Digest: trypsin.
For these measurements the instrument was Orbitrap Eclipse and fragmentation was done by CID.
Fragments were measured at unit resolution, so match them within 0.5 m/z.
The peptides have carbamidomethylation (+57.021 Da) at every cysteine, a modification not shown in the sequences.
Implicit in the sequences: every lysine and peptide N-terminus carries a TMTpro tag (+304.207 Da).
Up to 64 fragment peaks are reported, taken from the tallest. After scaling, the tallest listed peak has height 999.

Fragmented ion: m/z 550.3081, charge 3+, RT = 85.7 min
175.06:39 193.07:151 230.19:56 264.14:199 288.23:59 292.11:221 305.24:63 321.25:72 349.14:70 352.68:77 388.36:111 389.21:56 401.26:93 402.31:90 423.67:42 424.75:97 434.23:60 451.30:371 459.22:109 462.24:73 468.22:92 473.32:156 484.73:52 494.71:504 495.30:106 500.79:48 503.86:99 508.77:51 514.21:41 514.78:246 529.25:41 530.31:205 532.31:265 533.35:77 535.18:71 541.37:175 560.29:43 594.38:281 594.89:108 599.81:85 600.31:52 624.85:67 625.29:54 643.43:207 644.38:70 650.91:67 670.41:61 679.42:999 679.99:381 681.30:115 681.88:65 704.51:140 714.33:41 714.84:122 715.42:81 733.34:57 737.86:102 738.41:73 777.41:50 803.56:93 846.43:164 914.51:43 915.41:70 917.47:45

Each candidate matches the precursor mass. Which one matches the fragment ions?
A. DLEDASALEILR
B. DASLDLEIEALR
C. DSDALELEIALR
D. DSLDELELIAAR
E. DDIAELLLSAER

A, i.e. DLEDASALEILR.

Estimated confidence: confident, 99%
Explained peaks: y_1 at 175.06, y_2 at 288.23, y_3 or y_7++ at 401.26, b_6-H2O++ at 459.22, b_6++ at 468.22, y_9++ or b_7-H2O++ at 494.71, b_7++ at 503.86, y_4 at 530.31, b_8++ at 560.29, b_9++ at 624.85, y_5 at 643.43, b_10++ at 681.30, y_6 at 714.33, b_11++ at 737.86, b_4 at 777.41, b_6-H2O at 917.47